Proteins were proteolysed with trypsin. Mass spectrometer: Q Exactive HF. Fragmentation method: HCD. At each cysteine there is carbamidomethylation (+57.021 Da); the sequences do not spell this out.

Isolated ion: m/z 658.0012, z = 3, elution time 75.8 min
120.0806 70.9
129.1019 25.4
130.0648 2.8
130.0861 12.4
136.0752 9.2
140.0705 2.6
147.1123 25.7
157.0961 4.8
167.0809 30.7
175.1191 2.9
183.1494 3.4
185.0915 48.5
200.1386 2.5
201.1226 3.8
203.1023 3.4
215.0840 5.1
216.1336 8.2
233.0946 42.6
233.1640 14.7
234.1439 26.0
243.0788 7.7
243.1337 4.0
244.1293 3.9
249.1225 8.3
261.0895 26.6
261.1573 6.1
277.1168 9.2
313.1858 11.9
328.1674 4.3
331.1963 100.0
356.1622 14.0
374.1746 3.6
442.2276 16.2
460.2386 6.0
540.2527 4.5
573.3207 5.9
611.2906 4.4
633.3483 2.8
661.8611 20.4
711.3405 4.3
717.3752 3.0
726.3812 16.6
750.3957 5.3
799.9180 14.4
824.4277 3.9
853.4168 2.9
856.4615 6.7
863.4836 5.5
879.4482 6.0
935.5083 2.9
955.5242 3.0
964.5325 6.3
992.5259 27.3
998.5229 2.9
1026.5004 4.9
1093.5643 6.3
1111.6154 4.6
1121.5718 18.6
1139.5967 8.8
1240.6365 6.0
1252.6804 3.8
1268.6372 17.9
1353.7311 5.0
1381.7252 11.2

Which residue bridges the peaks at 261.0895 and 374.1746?
Difference 113.0851, in line with leucine or isoleucine (L/I) (residue mass 113.0841).

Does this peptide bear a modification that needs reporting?
Modifications to report: none.

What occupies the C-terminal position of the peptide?
K (lysine).

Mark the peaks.
147.1123 [y1], 234.1439 [y2], 331.1963 [y3], 460.2386 [y4], 573.3207 [y5], 955.5242 [y8], 1111.6154 [y9], 633.3483 [y11^2], 661.8611 [y12^2], 726.3812 [y13^2], 799.9180 [y14^2], 856.4615 [y15^2], 261.0895 [b2], 374.1746 [b3], 129.1019 [y1-18], 130.0861 [y1-17], 216.1336 [y2-18], 313.1858 [y3-18], 157.0961 [y3-18^2], 442.2276 [y4-18], 717.3752 [y13-18^2], 243.0788 [b2-18], 356.1622 [b3-18], 233.0946 [a2], 167.0809 [int. PS-18], 185.0915 [int. PS], 233.1640 [int. LF-28], 243.1337 [int. LE], 249.1225 [int. FE-28], 261.1573 [int. LF], 277.1168 [int. FE], 120.0806 [immonium F]

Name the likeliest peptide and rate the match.
EMLFEGGPRPWVLEPSK (almost certain)

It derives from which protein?
Nuclear pore membrane glycoprotein 210 (Nup210, Q9QY81), residues 661 to 677.

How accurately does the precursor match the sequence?
theoretical_mz=658.0047; error=-5.4 ppm.